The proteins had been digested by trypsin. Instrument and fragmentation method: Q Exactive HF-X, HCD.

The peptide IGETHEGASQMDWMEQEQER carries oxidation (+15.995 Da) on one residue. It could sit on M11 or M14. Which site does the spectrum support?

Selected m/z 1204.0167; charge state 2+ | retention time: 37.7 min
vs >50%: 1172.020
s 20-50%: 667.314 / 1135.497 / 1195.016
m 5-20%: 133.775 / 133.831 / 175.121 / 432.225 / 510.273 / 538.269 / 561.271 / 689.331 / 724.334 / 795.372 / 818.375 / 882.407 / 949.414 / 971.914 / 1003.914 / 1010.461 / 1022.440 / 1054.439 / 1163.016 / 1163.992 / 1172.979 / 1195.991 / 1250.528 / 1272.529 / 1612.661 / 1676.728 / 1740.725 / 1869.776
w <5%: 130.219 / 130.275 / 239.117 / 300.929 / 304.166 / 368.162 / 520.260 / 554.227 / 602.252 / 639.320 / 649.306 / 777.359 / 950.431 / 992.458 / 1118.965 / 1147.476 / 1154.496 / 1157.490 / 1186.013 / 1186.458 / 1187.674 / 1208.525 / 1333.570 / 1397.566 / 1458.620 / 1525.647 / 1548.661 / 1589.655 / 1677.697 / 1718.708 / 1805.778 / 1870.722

M11 fits y7 at 949.414, y8 at 1135.497 and b12 at 1272.529; the alternative, M14, fails to. The modification is on M11: IGETHEGASQM(+15.99)DWMEQEQER.

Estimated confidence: 99%
Assignments: 1172.020: parent-CH4SO++ | 667.314: b6 | 1195.016: parent-H2O++ | 1135.497: y8 | 795.372: b8 | 538.269: b5 | 1003.914: y16++ | 689.331: y5 | 1054.439: y17++ | 1272.529: b12 | 1740.725: y14 | 175.121: y1 | 818.375: y6 | 949.414: y7 | 1612.661: y12 | 510.273: a5 | 432.225: y3 | 561.271: y4 | 971.914: y16-CH4SO++ | 1676.728: y14-CH4SO | 724.334: b7 | 1250.528: y9 | 882.407: b9 | 1022.440: y17-CH4SO++ | 1010.461: b10 | 1869.776: y15 | 1147.476: y19++ | 639.320: a6 | 1548.661: y12-CH4SO | 1333.570: y10-CH4SO | 1397.566: y10 | 304.166: y2 | 1718.708: b15 | 520.260: b5-H2O | 1458.620: b13 | 777.359: b8-H2O | 1118.965: y18++ | 649.306: b6-H2O | 368.162: int ETH | 239.117: int TH | 992.458: b10-H2O | 1589.655: b14